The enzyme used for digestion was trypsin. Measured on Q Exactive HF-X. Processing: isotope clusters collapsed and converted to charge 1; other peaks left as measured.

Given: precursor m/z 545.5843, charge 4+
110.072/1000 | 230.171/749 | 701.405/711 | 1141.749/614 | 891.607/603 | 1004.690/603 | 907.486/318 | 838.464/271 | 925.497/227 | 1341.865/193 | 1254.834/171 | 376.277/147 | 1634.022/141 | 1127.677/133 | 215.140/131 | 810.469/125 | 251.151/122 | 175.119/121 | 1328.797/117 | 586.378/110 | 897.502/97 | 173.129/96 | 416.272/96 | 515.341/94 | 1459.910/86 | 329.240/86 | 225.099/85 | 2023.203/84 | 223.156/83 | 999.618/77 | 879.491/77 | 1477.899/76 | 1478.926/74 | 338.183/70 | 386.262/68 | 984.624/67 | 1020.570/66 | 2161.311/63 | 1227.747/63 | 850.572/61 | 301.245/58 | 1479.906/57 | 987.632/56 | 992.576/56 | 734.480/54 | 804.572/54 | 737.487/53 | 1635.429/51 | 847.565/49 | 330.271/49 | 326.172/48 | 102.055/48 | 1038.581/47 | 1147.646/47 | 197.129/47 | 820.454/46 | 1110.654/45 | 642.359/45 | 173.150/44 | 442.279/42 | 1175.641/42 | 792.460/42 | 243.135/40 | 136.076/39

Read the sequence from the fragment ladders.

The precursor has m/z 545.5843 and charge 4+, which gives a neutral mass of 2178.308 Da.

y-ion ladder, read starting at the C-terminus, from H2O plus a proton (19.018):
y1 376.277: +357.259 = K(+229.16)
y3 804.572: +428.295 = a gap that could be A + K(+229.16)
y4 891.607: +87.035 = S
y5 1004.690: +113.083 = L/I
y6 1141.749: +137.059 = H
y7 1254.834: +113.085 = L/I
y8 1341.865: +87.031 = S
y9 1478.926: +137.061 = H
Going from the last y ion to the whole peptide (MH+): 700.39 = a gap, not read here

b ions in order from the N-terminus, measured from a proton (1.007):
b1 329.240: +328.233 = V with the terminal +229.16
b2 416.272: +87.032 = S
b3 515.341: +99.069 = V
b4 586.378: +71.037 = A
b5 701.405: +115.027 = D
b6 838.464: +137.059 = H
b7 925.497: +87.033 = S
b8 1038.581: +113.084 = L/I
b9 1175.641: +137.060 = H

From these steps alone: [+229.1629]-VSVADHSLHLS{428.295}K[+229.1629]. Each L may be isoleucine.

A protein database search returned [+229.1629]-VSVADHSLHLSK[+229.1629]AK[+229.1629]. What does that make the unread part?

K[+229.1629]A weighs 428.295, for the gap of 428.295.
Peptide mass: 2178.309 Da (calculated).

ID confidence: secure
Assigned peaks:
  110.072 immonium H
  223.156 int LH-CO
  225.099 int HS
  230.171 cleaved tag
  251.151 int LH
  301.245 a1
  329.240 b1
  338.183 int HSL
  376.277 y1
  416.272 b2
  515.341 b3
  586.378 b4
  701.405 b5
  804.572 y3
  810.469 a6
  820.454 b6-H2O
  838.464 b6
  891.607 y4
  897.502 a7
  907.486 b7-H2O
  925.497 b7
  1004.690 y5
  1020.570 b8-H2O
  1038.581 b8
  1141.749 y6
  1147.646 a9
  1175.641 b9
  1254.834 y7
  1341.865 y8
  1478.926 y9